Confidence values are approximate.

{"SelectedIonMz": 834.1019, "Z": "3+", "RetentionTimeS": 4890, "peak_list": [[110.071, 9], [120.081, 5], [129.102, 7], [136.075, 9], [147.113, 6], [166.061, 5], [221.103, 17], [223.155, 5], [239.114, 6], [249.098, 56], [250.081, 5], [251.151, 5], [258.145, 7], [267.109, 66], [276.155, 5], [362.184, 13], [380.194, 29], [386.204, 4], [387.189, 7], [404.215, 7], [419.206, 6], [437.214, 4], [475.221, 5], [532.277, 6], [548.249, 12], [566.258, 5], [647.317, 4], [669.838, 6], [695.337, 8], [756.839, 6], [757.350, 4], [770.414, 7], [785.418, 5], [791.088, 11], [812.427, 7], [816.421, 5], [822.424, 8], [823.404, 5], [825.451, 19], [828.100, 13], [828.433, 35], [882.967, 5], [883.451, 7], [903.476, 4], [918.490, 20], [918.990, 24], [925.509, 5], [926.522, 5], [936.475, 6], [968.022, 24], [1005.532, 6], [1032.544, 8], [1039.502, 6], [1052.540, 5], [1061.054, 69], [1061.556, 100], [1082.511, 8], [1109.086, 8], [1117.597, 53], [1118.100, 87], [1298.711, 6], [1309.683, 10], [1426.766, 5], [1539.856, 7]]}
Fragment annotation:
mz,ion
147.113,y1 +K
276.155,y2 +E
404.215,y3 +Q
532.277,y4 +Q
695.337,y5 +Y
823.404,y6 +Q
936.475,y7 +L
1309.683,y10 +PLY
825.451,y13 2+ +ALR
882.967,y14 2+ +D
918.490,y15 2+ +A
968.022,y16 2+ +V
1032.544,y17 2+ +E
1061.054,y18 2+ +G
1117.597,y19 2+ +L
791.088,y20 3+ +H
267.109,b2 +EH
380.194,b3 +L
437.214,b4 +G
566.258,b5 +E
903.476,b16 2+
129.102,y1-H2O
258.145,y2-H2O
386.204,y3-H2O
387.189,y3-NH3
1082.511,y8-NH3
1052.540,y18-NH3 2+
1109.086,y19-NH3 2+
249.098,b2-H2O
362.184,b3-H2O
419.206,b4-H2O
548.249,b5-H2O
647.317,b6-H2O
239.114,a2
828.100,parent-H2O 3+
828.433,parent-NH3 3+
223.155,internal HL-CO
251.151,internal HL
110.071,H immonium
136.075,Y immonium
918.990,y15 2+ M+1
1061.556,y18 2+ M+1
1118.100,y19 2+ M+1
Rank 1: EHLGEVADALRPLYLQYQQEK - 99%
Modified residues: none
Elemental formula: C112H174N30O35
Precursor error: +3.2 ppm
Bond coverage: 16 of 20
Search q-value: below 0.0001
Measured neutral mass: 2499.284 Da

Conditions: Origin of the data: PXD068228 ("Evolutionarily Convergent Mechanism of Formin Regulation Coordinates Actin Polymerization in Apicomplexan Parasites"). The sample comes from Toxoplasma gondii ME49. Experimental condition: strain: ME49; extract: in-gel tryptic digest. Proteolysis: trypsin. Source instrument: Orbitrap Eclipse.